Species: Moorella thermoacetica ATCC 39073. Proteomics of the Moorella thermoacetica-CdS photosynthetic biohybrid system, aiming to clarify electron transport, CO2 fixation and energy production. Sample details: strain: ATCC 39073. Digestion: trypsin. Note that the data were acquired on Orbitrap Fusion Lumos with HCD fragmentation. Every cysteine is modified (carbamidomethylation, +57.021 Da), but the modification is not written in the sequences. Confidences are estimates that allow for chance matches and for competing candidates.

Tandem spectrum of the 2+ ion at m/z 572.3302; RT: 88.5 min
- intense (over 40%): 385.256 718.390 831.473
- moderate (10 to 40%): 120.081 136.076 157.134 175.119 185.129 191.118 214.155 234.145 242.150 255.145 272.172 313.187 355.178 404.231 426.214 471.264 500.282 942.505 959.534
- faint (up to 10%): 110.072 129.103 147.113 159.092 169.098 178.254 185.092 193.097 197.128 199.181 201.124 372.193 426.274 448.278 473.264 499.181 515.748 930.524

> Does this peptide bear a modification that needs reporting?
No, none to report.

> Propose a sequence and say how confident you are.
#1 ALQLFADLPR, 0.99

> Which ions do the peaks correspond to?
mz,ion
120.08,imm. F
157.13,a2
175.12,y1
185.13,b2
214.16,internal LQ-28
242.15,internal LQ
255.15,y2-17
272.17,y2
313.19,b3
385.26,y3
426.27,b4
471.26,y8-18^2+
500.28,y4
718.39,y6
831.47,y7
942.51,y8-17
959.53,y8

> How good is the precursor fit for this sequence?
theoretical_mz=572.3297; error=+0.9 ppm.

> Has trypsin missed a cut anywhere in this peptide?
None.